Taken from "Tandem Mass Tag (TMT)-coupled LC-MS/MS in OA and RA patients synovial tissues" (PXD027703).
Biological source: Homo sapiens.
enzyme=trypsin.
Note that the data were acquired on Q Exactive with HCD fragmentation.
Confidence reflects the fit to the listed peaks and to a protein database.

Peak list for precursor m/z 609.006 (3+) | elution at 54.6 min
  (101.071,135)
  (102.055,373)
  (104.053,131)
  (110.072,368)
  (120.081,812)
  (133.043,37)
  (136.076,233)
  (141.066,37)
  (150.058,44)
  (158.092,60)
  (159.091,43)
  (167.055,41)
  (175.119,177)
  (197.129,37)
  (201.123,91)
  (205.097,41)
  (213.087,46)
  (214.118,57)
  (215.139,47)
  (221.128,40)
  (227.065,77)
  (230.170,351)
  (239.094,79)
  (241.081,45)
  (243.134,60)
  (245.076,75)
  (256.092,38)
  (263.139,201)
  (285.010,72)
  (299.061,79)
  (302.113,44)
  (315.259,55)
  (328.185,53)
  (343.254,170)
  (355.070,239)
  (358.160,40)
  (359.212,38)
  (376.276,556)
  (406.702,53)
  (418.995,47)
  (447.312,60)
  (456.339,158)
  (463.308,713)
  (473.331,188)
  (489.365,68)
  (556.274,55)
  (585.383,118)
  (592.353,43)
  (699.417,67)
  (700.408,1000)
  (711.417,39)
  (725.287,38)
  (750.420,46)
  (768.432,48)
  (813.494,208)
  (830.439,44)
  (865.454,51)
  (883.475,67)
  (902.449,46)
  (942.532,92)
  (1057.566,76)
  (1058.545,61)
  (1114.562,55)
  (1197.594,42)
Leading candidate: [TMT6plex]-LIEDIEDGTFSK[TMT6plex]
P(correct): 99%
Also possible: nothing close
Theoretical neutral mass: 1823.9922 Da | Share of listed intensity explained: 60% | Bonds covered: 10 of 11 | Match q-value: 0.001 | From protein: Mimecan (OGN, P20774) | Protein positions: 154-165 | Species: Homo sapiens | Neutral mass: 1823.996 Da | Order taken from the database: T9-F10
Fragment matches:
376.276 → y1
463.308 → y2
711.417 → y4
768.432 → y5
883.475 → y6
343.254 → b1
456.339 → b2
585.383 → b3
700.408 → b4
813.494 → b5
942.532 → b6
1057.566 → b7
865.454 → y6-H2O
315.259 → a1
215.139 → internal IE-CO
227.065 → internal ED-H2O
243.134 → internal IE
245.076 → internal ED
358.160 → internal IED
102.055 → E immonium
120.081 → F immonium
230.170 → cleaved tag